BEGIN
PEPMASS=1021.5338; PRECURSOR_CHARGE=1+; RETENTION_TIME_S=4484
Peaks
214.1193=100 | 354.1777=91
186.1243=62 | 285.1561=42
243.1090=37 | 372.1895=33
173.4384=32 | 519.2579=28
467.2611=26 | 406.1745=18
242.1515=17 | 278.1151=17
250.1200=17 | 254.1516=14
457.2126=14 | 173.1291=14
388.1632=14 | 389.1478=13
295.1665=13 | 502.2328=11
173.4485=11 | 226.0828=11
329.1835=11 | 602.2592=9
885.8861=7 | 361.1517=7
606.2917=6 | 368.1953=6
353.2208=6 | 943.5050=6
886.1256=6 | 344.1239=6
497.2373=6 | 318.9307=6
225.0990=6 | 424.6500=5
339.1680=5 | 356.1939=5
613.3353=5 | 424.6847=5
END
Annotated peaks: 295.1665 y2 +YL, 214.1193 b2 +NV, 285.1561 b3 +A, 372.1895 b4 +S, 613.3353 b6 +IQ, 519.2579 y4-H2O, 354.1777 b4-H2O, 467.2611 b5-H2O, 186.1243 a2, 242.1515 int(IQ), 243.1090 int(QN), 250.1200 int(NY-CO), 278.1151 int(NY), 329.1835 int(SIQ), 356.1939 int(IQN), 406.1745 int(QNY)
Hits: {"NVASIQNYL": 0.99}
PTMs: none | Elemental formula: C45H72N12O15 | Share of listed intensity explained: 70% | Backbone bonds with an ion: 5 of 8 | Organism: Homo sapiens | Precursor neutral mass: 1020.527 Da | Order taken from the database: N1-V2, I5-Q6, Y8-L9

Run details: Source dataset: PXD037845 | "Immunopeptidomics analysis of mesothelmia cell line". In terms of species, the sample is from Homo sapiens. Which protease was used? None; the peptides were measured undigested. The peptides were measured on Orbitrap Fusion.